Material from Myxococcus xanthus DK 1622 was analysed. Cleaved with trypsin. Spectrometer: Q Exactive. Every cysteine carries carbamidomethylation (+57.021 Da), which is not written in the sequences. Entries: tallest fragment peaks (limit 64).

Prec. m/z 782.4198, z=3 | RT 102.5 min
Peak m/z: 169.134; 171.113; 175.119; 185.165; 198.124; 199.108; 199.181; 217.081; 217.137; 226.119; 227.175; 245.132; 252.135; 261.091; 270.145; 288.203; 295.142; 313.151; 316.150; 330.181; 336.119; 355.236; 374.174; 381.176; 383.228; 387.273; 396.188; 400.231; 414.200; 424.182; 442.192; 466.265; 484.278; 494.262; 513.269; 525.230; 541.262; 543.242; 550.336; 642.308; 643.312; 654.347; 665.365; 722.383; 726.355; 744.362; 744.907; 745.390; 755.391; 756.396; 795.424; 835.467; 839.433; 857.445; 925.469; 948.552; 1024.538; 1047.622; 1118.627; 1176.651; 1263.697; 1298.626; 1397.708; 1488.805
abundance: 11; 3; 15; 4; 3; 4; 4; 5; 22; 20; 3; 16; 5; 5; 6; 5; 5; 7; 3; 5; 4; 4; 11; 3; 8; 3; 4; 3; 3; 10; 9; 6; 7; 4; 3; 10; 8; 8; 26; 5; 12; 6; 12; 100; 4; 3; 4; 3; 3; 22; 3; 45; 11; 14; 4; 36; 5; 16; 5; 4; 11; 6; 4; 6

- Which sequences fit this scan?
  IMEPTALTPQSEVLLGDYVLR 99%

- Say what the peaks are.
  * 175.119 = y1
* 288.203 = y2
* 387.273 = y3
* 550.336 = y4
* 665.365 = y5
* 722.383 = y6
* 835.467 = y7
* 948.552 = y8
* 1047.622 = y9
* 1263.697 = y11
* 1488.805 = y13
* 744.907 = y13^2
* 795.424 = y14^2
* 245.132 = b2
* 374.174 = b3
* 643.312 = b6
* 756.396 = b7
* 857.445 = b8
* 1298.626 = b12
* 1397.708 = b13
* 466.265 = y8-NH3^2
* 839.433 = b8-H2O
* 217.137 = a2
* 171.113 = LG internal
* 198.124 = PQ-CO internal
* 199.108 = PT internal
* 199.181 = LL-CO internal
* 217.081 = SE internal
* 226.119 = PQ internal
* 227.175 = LL internal
* 252.135 = PTA-H2O internal
* 261.091 = ME internal
* 270.145 = PTA internal
* 295.142 = PQS-H2O internal
* 313.151 = PQS internal
* 316.150 = SEV internal
* 336.119 = GDY internal
* 383.228 = PTAL internal
* 414.200 = TPQS internal
* 442.192 = PQSE internal
* 484.278 = PTALT internal
* 541.262 = PQSEV internal
* 654.347 = PQSEVL internal

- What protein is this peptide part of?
  FHA domain/tetratricopeptide repeat protein (MXAN_3108, Q1D7R2), residues 71 to 91.

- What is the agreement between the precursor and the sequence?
  Theoretical m/z 782.4189; mass error +1.2 ppm.

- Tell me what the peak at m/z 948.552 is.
  mz=948.552; ion=y8; description=the last 8 residues (LLGDYVLR), charge 1+

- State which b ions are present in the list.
  b2, b3, b6, b7, b8, b12 and b13.